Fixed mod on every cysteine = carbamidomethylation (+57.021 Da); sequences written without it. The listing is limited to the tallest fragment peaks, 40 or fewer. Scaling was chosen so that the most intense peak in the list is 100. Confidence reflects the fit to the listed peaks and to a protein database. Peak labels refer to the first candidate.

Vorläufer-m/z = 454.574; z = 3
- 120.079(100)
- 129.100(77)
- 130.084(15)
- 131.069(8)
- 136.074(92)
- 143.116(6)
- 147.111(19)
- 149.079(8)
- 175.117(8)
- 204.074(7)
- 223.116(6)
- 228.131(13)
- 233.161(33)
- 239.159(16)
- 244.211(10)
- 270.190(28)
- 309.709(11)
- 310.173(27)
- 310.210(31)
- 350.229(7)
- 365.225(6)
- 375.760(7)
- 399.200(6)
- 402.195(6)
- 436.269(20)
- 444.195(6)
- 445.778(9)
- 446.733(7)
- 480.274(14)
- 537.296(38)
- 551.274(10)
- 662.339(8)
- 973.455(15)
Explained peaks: 120.08 [imm F] | 136.07 [imm Y] | 129.10 [y1-H2O] | 537.30 [y5] | 233.16 [a2] | 310.17 [y2] | 147.11 [y1] | 973.46 [y9] | 130.08 [y1-NH3] | 480.27 [y4] | 228.13 [int. GGL] | 551.27 [y10 2+] | 662.34 [b6] | 402.20 [int. KSEG]
Candidates, best first: {"FIKSEGYGGLYK": 0.99}
PTMs: none
Intensity explained: 69%
Cleavages seen: 7 of 11
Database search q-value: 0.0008
From protein: Mitochondrial phosphate carrier protein 3, mitochondrial (MPT3, Q9FMU6)
Taxon: Arabidopsis thaliana
Stretches of unproven order: F1-I2, S4-G6, G9-L10

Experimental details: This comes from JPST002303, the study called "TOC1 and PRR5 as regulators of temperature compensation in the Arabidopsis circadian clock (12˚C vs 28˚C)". Species: Arabidopsis thaliana. Enzyme: trypsin. Acquisition details: instrument Orbitrap Exploris 480, fragmentation HCD.